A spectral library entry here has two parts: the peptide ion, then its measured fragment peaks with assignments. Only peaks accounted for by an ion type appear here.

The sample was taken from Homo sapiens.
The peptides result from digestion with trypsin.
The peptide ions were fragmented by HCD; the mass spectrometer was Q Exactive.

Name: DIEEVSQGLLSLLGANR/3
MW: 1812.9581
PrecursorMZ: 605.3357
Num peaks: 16
175.121 10 y1
201.126 100 a2
211.110 10 b2-H2O
229.122 35 b2
358.156 16 b3
360.202 8 y3
417.225 90 y4
487.212 17 b4
498.304 20 y10-H2O²⁺
530.310 62 y5
586.286 13 b5
643.398 16 y6
730.432 52 y7
843.512 25 y8
858.391 17 b8
1013.606 11 y10
Chance of being right: 0.99

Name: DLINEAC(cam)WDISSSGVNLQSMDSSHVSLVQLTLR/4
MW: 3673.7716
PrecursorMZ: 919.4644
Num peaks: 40
302.114 17 internal WD
315.132 16 internal NEA
342.207 27 b3
389.256 16 y3
456.249 13 b4
462.150 31 internal C(cam)WD
533.185 16 internal AC(cam)WD
585.296 34 b5
630.404 33 y5
639.307 15 b6-NH3
656.332 24 b6
729.474 26 y6
793.430 18 y14²⁺
816.369 22 b7
836.944 67 y15²⁺
842.557 15 y7
891.972 19 y16-H2O²⁺
892.461 60 y16-NH3²⁺
900.971 49 y16²⁺
929.593 92 y8
957.507 49 y17²⁺
1002.460 19 b8
1006.020 20 y18-NH3²⁺
1014.531 100 y18²⁺
1028.665 37 y9
1064.060 21 y19²⁺
1092.569 59 y20²⁺
1117.482 51 b9
1127.576 13 y21-NH3²⁺
1136.085 39 y21²⁺
1165.714 25 y10
1214.603 22 y23-NH3²⁺
1223.113 59 y23²⁺
1230.570 14 b10
1252.735 17 y11
1339.780 31 y12
1454.786 25 y13
1585.817 14 y14
1672.849 34 y15
1800.901 13 y16
Chance of being right: 0.99

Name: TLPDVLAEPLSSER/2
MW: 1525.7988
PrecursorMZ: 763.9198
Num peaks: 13
175.121 42 y1
187.146 61 a2
197.130 28 b2-H2O
215.141 29 b2
312.158 80 internal PDV
656.856 36 y12²⁺
688.369 91 y6
817.415 56 y7
888.448 100 y8
1001.546 61 y9
1100.591 25 y10
1215.642 17 y11
1312.666 45 y12
Chance of being right: 0.99